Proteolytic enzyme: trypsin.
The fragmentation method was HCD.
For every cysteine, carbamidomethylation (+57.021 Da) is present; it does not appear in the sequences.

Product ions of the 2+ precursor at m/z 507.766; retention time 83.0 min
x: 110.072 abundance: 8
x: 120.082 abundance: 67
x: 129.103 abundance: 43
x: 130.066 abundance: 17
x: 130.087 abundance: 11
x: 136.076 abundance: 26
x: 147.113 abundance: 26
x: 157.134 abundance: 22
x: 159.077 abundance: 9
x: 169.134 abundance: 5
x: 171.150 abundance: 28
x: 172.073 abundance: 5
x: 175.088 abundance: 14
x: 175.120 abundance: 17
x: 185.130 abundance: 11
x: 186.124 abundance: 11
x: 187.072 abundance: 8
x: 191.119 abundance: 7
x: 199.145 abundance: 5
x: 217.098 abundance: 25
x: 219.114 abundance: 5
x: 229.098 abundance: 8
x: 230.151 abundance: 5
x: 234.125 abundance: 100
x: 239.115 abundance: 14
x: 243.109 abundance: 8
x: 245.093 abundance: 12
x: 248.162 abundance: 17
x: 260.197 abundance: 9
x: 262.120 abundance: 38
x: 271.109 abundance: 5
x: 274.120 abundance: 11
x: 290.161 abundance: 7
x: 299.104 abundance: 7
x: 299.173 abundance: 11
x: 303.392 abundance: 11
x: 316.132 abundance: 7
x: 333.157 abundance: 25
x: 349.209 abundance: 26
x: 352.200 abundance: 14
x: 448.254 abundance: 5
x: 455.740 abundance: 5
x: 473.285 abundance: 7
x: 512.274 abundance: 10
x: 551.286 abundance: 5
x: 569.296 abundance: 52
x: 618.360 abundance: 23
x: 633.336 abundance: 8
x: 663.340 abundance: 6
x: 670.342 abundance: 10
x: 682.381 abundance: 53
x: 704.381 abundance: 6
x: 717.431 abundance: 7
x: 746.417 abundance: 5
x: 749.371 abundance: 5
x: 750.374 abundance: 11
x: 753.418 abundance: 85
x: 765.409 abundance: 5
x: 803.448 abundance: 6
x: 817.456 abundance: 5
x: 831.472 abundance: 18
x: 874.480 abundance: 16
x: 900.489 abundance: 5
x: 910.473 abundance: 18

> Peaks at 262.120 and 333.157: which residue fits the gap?
Between the peaks lies a gap of 71.037, matching alanine (A), for which the residue mass is 71.037.

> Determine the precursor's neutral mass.
1013.517 Da; that is (m/z − 1.00728) times 2.

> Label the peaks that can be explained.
{"y1 +K": 147.113, "y2 +T": 248.162, "y3 +T": 349.209, "y4 +Y": 512.274, "y5 +G": 569.296, "y6 +L": 682.381, "y7 +A": 753.418, "y8 +F": 900.489, "b2 +NF": 262.120, "b3 +A": 333.157, "y1-H2O": 129.103, "y1-NH3": 130.087, "y2-H2O": 230.151, "y5-H2O": 551.286, "b2-NH3": 245.093, "b3-NH3": 316.132, "b7-H2O": 749.371, "a2": 234.125, "internal AL-CO": 157.134, "internal AL": 185.130, "internal FA-CO": 191.119, "internal FA": 219.114, "imm. F": 120.082, "imm. Y": 136.076}

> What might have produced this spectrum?
- NFALGYTTK, 0.90